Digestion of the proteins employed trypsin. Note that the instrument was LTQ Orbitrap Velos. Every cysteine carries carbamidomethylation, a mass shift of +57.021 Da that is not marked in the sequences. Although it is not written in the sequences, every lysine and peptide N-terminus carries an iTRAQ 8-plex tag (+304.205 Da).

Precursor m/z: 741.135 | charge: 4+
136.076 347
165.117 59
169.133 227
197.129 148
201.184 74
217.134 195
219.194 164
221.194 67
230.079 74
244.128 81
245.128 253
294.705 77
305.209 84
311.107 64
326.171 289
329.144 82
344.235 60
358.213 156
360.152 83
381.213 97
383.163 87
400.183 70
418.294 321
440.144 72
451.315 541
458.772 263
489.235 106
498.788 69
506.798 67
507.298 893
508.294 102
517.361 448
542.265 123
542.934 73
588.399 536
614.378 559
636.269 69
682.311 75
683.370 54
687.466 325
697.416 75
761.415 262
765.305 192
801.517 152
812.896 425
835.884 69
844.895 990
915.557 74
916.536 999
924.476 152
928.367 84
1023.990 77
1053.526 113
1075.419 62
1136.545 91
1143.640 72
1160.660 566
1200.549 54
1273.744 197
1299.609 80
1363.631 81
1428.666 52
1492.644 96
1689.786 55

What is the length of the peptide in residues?
19 residues long.

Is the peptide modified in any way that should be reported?
Yes, this peptide has oxidation on M14 and oxidation on M17.

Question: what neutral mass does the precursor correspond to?
2960.511 Da, from (m/z − 1.00728) × 4.

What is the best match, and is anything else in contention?
IVAVNDPFIPVEYM(+15.99)EYM(+15.99)YK (prob. 0.99)

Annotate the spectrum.
916.54 b(6)+
844.90 y(10)++
1160.66 b(8)+
614.38 y(2)+
451.32 y(1)+
588.40 b(3)+
517.36 b(2)+
812.90 y(10)-CH4SO++
136.08 Imm-Y
687.47 b(4)+
418.29 b(1)+
326.17 int PVE
761.42 y(3)+
245.13 int PF
169.13 int PV-CO
1273.74 b(9)+
217.13 int PF-CO
765.31 int PVEYM(+15.99)E
358.21 int PFI
801.52 b(5)+
924.48 y(4)+
197.13 int PV
1053.53 y(5)+
489.24 int PVEY
381.21 y(3)++
1492.64 y(8)+
305.21 intact tag
360.15 int DPF
329.14 int VND
1363.63 y(7)+
1299.61 y(7)-CH4SO+
682.31 y(7)++
697.42 y(3)-CH4SO+
440.14 int EYM(+15.99)
1143.64 b(8)-NH3+
400.18 int AVND
636.27 int PVEYM(+15.99)
835.88 y(10)-H2O++
311.11 int YM(+15.99)
683.37 int PFIPVE
1200.55 y(6)+
1428.67 y(8)-CH4SO+

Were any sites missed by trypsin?
There are none.